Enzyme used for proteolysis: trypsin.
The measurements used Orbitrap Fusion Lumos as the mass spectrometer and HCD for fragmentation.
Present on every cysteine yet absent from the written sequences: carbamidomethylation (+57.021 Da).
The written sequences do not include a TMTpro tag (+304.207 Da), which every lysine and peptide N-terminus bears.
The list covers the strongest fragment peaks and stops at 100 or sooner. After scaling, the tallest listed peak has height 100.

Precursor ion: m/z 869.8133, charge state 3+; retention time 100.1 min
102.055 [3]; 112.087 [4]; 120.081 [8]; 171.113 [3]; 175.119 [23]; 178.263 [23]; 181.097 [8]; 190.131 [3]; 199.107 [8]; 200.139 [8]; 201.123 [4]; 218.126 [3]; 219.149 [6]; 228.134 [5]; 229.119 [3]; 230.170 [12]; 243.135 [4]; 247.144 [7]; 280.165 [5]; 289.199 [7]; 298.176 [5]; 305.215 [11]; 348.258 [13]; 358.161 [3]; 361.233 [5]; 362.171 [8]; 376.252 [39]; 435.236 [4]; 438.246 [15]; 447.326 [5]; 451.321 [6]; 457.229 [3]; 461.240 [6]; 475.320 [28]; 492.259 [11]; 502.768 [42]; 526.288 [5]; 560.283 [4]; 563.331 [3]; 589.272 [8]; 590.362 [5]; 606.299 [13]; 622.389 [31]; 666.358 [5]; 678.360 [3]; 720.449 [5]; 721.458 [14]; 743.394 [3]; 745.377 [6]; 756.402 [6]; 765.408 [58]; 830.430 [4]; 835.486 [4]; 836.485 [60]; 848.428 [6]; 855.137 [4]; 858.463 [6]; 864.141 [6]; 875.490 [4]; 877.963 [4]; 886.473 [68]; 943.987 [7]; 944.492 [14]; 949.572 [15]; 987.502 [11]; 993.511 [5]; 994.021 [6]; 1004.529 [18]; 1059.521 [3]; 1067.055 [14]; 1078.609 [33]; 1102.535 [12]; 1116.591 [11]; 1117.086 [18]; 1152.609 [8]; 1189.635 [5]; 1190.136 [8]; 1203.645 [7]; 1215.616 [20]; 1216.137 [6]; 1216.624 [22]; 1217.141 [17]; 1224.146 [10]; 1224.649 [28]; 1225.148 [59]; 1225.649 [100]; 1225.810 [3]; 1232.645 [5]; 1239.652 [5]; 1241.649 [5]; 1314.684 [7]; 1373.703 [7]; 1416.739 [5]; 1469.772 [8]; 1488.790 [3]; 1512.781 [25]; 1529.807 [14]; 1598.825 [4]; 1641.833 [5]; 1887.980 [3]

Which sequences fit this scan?
* AVFVDLEPTVIDEIRNGPYR	99%

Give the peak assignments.
y1 175.12 | y3 435.24 | y4 492.26 | y5 606.30 | y7 875.49 | y7^2 438.25 | y8 1004.53 | y8^2 502.77 | y9^2 560.28 | y10 1232.65 | y11^2 666.36 | y13 1529.81 | y13^2 765.41 | y15^2 886.47 | y16^2 943.99 | y17^2 993.51 | y18^2 1067.06 | y19^2 1116.59 | b1 376.25 | b2 475.32 | b3 622.39 | b4 721.46 | b5 836.49 | b6 949.57 | b7 1078.61 | y5-NH3 589.27 | y6-NH3 745.38 | y7-NH3 858.46 | y8-NH3 987.50 | y9-NH3 1102.54 | y10-NH3 1215.62 | y11-NH3 1314.68 | y13-NH3 1512.78 | y13-H2O^2 756.40 | y14-NH3 1641.83 | y15-NH3^2 877.96 | a1 348.26 | a2 447.33 | precursor-NH3^3 864.14 | int. PT-CO 171.11 | int. PT-H2O 181.10 | int. PT 199.11 | int. TV 201.12 | int. VF-CO 219.15 | int. DL 229.12 | int. LE 243.14 | int. VF 247.14 | int. PTV-H2O 280.17 | int. PTV 298.18 | int. DLE 358.16 | int. FVD 362.17 | int. VDLE 457.23 | int. VFVD 461.24 | int. PTVID 526.29 | Imm-E 102.06 | Imm-R-NH3 112.09 | Imm-F 120.08 | cleaved tag 305.22 | y16^2 M+1 944.49 | y17^2 M+1 994.02 | y19^2 M+1 1117.09 | y10-NH3 M+1 1216.62

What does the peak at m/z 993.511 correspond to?
The ion y17^2 gives the peak at m/z 993.511; it corresponds to the last 17 residues (VDLEPTVIDEIRNGPYR), charge 2+.

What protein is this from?
Tubulin alpha-4A chain (Tuba4a, P68368), residues 65 to 84.

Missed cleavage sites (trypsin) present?
1: after R15.